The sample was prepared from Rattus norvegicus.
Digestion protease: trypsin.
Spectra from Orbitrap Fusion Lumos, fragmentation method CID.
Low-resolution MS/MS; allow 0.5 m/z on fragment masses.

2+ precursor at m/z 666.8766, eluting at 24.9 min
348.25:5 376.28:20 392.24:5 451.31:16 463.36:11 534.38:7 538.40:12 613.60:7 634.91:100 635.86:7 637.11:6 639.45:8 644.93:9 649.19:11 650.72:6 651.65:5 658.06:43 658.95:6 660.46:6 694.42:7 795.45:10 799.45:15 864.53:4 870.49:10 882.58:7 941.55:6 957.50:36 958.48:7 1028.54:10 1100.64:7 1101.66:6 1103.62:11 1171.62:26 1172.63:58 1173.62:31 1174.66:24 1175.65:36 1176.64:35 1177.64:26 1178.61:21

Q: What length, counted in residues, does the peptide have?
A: Residue count: 7.

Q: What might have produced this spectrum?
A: [+304.2071]-ASAC[+57.0215]TSK[+304.2071]
Posterior probability: 99%
Other contenders: none in contention

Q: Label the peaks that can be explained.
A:
m/z 451.31: y1
m/z 538.40: y2
m/z 639.45: y3
m/z 799.45: y4
m/z 870.49: y5
m/z 957.50: y6
m/z 376.28: b1
m/z 463.36: b2
m/z 534.38: b3
m/z 694.42: b4
m/z 795.45: b5
m/z 882.58: b6
m/z 864.53: b6-H2O
m/z 348.25: a1
m/z 658.06: prec-H2O²⁺
m/z 958.48: y6 13C

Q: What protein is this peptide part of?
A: SAM and SH3 domain containing 1 (Sash1, A0A8I6GLI1), residues 1030 to 1036 (not unique: other genes encoding it, 1).

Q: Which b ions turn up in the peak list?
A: b1, b2, b3, b4, b5 and b6.

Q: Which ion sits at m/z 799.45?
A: The identity of the m/z 799.45 peak is y4: the last 4 residues (CTSK), charge 1+.

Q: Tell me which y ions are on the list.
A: y1, y2, y3, y4, y5 and y6.